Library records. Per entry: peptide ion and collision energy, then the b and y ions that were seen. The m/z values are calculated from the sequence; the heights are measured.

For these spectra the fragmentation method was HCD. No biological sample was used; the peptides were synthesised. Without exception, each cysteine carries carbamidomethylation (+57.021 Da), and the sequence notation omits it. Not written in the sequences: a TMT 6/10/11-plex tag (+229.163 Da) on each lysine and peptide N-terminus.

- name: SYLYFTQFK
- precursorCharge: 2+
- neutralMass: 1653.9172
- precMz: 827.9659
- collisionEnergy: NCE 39
317.202   72 b1+; 376.276   63 y1+
450.263   2 y5++; 480.266   100 b2+
523.344   56 y2+; 593.350   100 b3+
651.403   30 y3+; 752.450   45 y4+
756.413   73 b4+; 899.519   39 y5+
903.481   34 b5+; 1004.529   20 b6+
1062.582   34 y6+; 1132.588   13 b7+
1175.666   13 y7+; 1279.656   5 b8+
1338.729   7 y8+

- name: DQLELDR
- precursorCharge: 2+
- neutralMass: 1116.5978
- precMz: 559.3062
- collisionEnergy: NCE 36
175.119   100 y1+; 290.146   4 y2+
345.197   28 b1+; 403.230   23 y3+
473.256   28 b2+; 532.273   5 y4+
586.340   28 b3+; 645.357   7 y5+
715.382   57 b4+; 773.415   26 y6+
828.466   13 b5+; 943.493   47 b6+

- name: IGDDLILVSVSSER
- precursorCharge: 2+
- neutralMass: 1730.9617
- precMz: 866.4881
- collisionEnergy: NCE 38
175.119   76 y1+; 304.162   7 y2+
343.254   87 b1+; 391.194   8 y3+
400.276   14 b2+; 478.226   16 y4+
515.303   70 b3+; 577.294   7 y5+
630.330   100 b4+; 664.326   26 y6+
743.414   57 b5+; 763.394   19 y7+
856.498   90 b6+; 876.479   26 y8+
969.582   52 b7+; 989.563   16 y9+
1068.650   19 b8+; 1102.647   57 y10+
1155.682   9 b9+; 1217.674   40 y11+
1389.722   37 y13+

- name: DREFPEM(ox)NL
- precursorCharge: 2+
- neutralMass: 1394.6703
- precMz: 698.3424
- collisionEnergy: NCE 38
132.102   4 y1+; 246.145   12 y2+
345.197   18 b1+; 389.208   14 b4++
393.180   6 y3+; 437.735   16 b5++
501.298   10 b2+; 502.256   100 b6++
575.774   22 b7++; 619.276   10 y5+
630.341   18 b3+; 632.795   14 b8++
777.409   22 b4+; 1003.505   29 b6+

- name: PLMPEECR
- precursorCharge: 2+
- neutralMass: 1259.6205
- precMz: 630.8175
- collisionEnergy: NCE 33
175.119   34 y1+; 327.223   3 b1+
335.150   100 y2+; 440.307   51 b2+
464.192   31 y3+; 571.348   87 b3+
668.400   2 b4+; 690.288   42 y5+
797.443   28 b5+; 821.328   18 y6+
926.485   39 b6+; 934.412   10 y7+

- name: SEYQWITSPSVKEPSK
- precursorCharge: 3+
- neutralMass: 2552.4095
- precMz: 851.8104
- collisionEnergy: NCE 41
317.202   24 b1+; 376.276   41 y1+
446.245   56 b2+; 463.308   12 y2+
523.834   6 y5++; 560.361   75 y3+
573.368   5 y6++; 609.308   42 b3+
665.411   13 y8++; 689.403   17 y4+
708.927   5 y9++; 737.367   100 b4+
759.451   5 y10++; 923.446   40 b5+
933.014   1 b12++; 997.535   2 b13++
1036.530   17 b6+; 1046.661   8 y5+
1137.578   7 b7+; 1145.729   2 y6+
1224.610   4 b8+; 1232.761   3 y7+
1329.814   8 y8+; 1416.846   2 y9+
1517.894   2 y10+

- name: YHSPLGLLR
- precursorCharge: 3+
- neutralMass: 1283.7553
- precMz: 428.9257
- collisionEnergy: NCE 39
175.119   46 y1+; 265.650   44 b2++
288.203   8 y2+; 309.166   25 b3++
334.726   6 y6++; 357.692   7 b4++
393.234   97 b1+; 401.287   7 y3+
442.745   2 b6++; 458.309   100 y4+
530.292   45 b2+; 571.393   67 y5+
617.324   19 b3+; 668.445   45 y6+
755.477   5 y7+

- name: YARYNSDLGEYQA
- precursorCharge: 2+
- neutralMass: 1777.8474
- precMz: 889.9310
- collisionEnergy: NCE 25
218.114   13 y2+; 381.177   10 y3+
393.234   4 b1+; 550.272   40 b7++
567.241   2 y5+; 606.814   8 b8++
635.325   2 b9++; 680.325   9 y6+
699.846   41 b10++; 781.378   45 b11++
783.435   2 b4+; 845.407   100 b12++
897.478   5 b5+; 984.510   1 b6+
1099.537   13 b7+; 1212.621   5 b8+
1269.642   3 b9+; 1386.628   2 y12+
1398.685   9 b10+; 1561.748   5 b11+